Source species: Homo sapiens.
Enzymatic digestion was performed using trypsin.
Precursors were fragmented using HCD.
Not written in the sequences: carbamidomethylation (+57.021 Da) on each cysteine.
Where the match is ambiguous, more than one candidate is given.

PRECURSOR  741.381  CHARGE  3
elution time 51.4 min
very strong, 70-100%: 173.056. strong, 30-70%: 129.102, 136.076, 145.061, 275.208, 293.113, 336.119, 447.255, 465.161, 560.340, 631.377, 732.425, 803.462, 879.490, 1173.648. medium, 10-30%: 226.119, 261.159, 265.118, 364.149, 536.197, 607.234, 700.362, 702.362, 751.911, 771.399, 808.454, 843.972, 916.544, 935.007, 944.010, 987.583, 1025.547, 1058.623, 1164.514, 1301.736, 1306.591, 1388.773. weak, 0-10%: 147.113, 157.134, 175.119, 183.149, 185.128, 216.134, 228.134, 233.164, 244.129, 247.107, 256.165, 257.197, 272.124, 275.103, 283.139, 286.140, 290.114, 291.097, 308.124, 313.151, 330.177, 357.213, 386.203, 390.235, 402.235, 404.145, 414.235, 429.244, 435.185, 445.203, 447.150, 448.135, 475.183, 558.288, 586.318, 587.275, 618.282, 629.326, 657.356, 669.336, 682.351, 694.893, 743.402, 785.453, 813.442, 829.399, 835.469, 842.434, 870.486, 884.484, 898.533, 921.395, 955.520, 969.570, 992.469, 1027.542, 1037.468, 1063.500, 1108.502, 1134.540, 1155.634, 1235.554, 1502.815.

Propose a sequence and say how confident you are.
[Carbamyl]-EYEAALNSKDAALATALGDKK 99%

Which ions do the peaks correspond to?
* 129.102 = y1-H2O
* 136.076 = imm Y
* 145.061 = a1
* 147.113 = y1
* 157.134 = AL-CO internal
* 173.056 = b1
* 185.128 = AL internal
* 216.134 = SK internal
* 228.134 = LN internal
* 244.129 = KD internal
* 256.165 = AAL internal
* 257.197 = y2-H2O
* 265.118 = YE-CO internal
* 272.124 = EAA internal
* 275.103 = YE-H2O internal
* 275.208 = y2
* 286.140 = LGD internal
* 293.113 = YE internal
* 308.124 = a2
* 330.177 = NSK internal
* 336.119 = b2
* 357.213 = ALAT internal
* 364.149 = YEA internal
* 386.203 = ALNS internal
* 390.235 = y3
* 402.235 = y8 2+
* 414.235 = LGDK internal
* 429.244 = y4-H2O
* 435.185 = YEAA internal
* 445.203 = NSKD internal
* 447.150 = b3-H2O
* 447.255 = y4
* 465.161 = b3
* 536.197 = b4
* 560.340 = y5
* 607.234 = b5
* 618.282 = b11 2+
* 631.377 = y6
* 694.893 = y14 2+
* 732.425 = y7
* 743.402 = y15-NH3 2+
* 751.911 = y15 2+
* 785.453 = y8-H2O
* 803.462 = y8
* 808.454 = y16 2+
* 843.972 = y17 2+
* 870.486 = y18-H2O 2+
* 879.490 = y18 2+
* 898.533 = y9-H2O
* 916.544 = y9
* 921.395 = b8
* 935.007 = y19-H2O 2+
* 944.010 = y19 2+
* 969.570 = y10-H2O
* 987.583 = y10
* 1025.547 = y20 2+
* 1058.623 = y11
* 1155.634 = y12-H2O
* 1164.514 = b10
* 1173.648 = y12
* 1235.554 = b11
* 1301.736 = y13
* 1306.591 = b12
* 1388.773 = y14
* 1502.815 = y15

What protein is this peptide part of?
Lamin-B1 (LMNB1, P20700), residues 137 to 157.